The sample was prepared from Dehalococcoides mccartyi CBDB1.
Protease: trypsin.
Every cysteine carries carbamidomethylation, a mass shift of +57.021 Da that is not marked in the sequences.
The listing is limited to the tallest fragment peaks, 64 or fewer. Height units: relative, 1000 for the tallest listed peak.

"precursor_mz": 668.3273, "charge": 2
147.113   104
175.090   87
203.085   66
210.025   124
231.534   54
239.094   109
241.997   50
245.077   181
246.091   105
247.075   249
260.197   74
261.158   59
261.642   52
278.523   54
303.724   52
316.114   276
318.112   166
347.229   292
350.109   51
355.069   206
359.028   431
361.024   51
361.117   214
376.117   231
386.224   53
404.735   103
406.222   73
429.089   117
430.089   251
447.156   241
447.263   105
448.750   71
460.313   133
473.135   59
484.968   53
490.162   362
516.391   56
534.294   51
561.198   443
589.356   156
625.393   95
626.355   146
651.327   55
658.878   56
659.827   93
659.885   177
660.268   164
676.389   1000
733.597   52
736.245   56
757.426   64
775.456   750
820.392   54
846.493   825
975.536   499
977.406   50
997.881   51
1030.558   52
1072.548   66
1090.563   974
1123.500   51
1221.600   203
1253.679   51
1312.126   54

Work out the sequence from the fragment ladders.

Converting the precursor at m/z 668.3273 (2+) to neutral mass gives 1334.640 Da.

In the y series, reading runs from the C-terminus and begins at water plus a proton (19.018):
y1 147.113: +128.095 = K
y2 260.197: +113.084 = L/I
y3 347.229: +87.032 = S
y4 460.313: +113.084 = L/I
y5 589.356: +129.043 = E
y6 676.389: +87.033 = S
y7 775.456: +99.067 = V
y8 846.493: +71.037 = A
y9 975.536: +129.043 = E
y10 1090.563: +115.027 = D
y11 1221.600: +131.037 = M
From the last y ion to the intact peptide (MH+): 114.05 = a mass that would fit N, or G + G

b series, reading in from the N-terminus, initial value a proton (1.007):
b2 246.091: +245.084 = a gap consistent with M + N
b3 361.117: +115.026 = D
b4 490.162: +129.045 = E
b5 561.198: +71.036 = A
b6 660.268: +99.070 = V

Together the steps give [114.05]MDEAVSELSLK, with each open stretch written as its mass. Read L as L or I.

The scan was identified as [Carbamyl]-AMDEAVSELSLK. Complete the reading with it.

Gap 114.05 -> [Carbamyl]-A (114.043)
The peptide's calculated mass is 1334.639 Da.

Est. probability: 0.90
Interpreted peaks: 147.113 y1, 245.077 DE internal, 246.091 b2, 247.075 MD internal, 260.197 y2, 316.114 DEA internal, 347.229 y3, 361.117 b3, 376.117 MDE internal, 447.156 MDEA internal, 460.313 y4, 490.162 b4, 561.198 b5, 589.356 y5, 660.268 b6, 676.389 y6, 775.456 y7, 846.493 y8, 975.536 y9, 1072.548 y10-H2O, 1090.563 y10, 1221.600 y11